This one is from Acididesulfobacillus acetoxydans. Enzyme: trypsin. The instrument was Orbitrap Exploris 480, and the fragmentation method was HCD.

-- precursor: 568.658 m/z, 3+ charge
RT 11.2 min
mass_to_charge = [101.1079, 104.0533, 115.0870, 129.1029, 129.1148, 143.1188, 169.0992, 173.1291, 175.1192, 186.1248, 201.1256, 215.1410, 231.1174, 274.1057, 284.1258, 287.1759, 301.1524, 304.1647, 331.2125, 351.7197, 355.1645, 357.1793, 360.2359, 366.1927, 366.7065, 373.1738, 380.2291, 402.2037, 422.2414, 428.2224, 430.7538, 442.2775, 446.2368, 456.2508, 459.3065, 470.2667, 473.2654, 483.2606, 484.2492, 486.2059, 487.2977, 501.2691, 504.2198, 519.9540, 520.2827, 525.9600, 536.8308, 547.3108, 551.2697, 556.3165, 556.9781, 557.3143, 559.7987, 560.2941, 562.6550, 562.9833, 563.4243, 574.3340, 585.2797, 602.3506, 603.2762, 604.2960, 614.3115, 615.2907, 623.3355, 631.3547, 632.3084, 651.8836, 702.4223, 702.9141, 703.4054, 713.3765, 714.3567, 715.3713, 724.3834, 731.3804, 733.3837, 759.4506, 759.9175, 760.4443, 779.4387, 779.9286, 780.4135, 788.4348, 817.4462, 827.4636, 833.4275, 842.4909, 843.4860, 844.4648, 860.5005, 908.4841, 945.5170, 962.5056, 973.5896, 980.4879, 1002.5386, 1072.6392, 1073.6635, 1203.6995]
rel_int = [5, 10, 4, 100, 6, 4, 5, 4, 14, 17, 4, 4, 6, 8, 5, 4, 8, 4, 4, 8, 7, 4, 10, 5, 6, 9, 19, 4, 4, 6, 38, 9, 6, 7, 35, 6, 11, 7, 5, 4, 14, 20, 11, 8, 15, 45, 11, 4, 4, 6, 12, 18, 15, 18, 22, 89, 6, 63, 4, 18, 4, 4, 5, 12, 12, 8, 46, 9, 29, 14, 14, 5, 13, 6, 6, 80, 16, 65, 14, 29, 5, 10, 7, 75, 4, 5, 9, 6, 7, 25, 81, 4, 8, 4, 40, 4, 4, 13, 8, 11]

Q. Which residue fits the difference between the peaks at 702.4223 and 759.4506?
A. The gap is 57.0283, which matches glycine (G), residue mass 57.0215.

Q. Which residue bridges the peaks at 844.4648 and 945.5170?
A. Here the gap is 101.0522, a match for threonine (T) with its residue mass of 101.0477.

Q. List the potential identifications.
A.
#1 KGDTVMVITGKDVGRK (0.99)

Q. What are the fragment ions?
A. 101.1079 (a1), 104.0533 (immonium M), 129.1029 (y1-H2O), 129.1148 (immonium R), 169.0992 (b2-NH3), 173.1291 (TV-CO internal), 186.1248 (b2), 201.1256 (TV internal), 215.1410 (IT internal), 231.1174 (VM internal), 274.1057 (GDT internal), 284.1258 (b3-NH3), 301.1524 (b3), 351.7197 (y6^2+), 360.2359 (y3), 366.1927 (b7^2+), 373.1738 (GDTV internal), 380.2291 (y7^2+), 402.2037 (b4), 422.2414 (y8-NH3^2+), 430.7538 (y8^2+), 442.2775 (y4-NH3), 459.3065 (y4), 473.2654 (b9^2+), 483.2606 (b5-H2O), 484.2492 (b5-NH3), 487.2977 (y9^2+), 501.2691 (b5), 525.9600 (y15^3+), 536.8308 (y10^2+), 556.3165 (y5-H2O), 557.3143 (y5-NH3), 562.6550 (precursor-H2O^3+), 562.9833 (precursor-NH3^3+), 574.3340 (y5), 602.3506 (y11^2+), 614.3115 (b6-H2O), 615.2907 (b6-NH3), 623.3355 (b12^2+), 632.3084 (b6), 651.8836 (y12^2+), 702.4223 (y6), 713.3765 (b7-H2O), 714.3567 (b7-NH3), 731.3804 (b7), 759.4506 (y7), 759.9175 (y14^2+), 779.4387 (b15^2+), 779.9286 (y15-NH3^2+), 788.4348 (y15^2+), 842.4909 (y8-H2O), 843.4860 (y8-NH3), 844.4648 (b8), 860.5005 (y8), 945.5170 (b9), 973.5896 (y9), 1002.5386 (b10), 1072.6392 (y10), 1203.6995 (y11)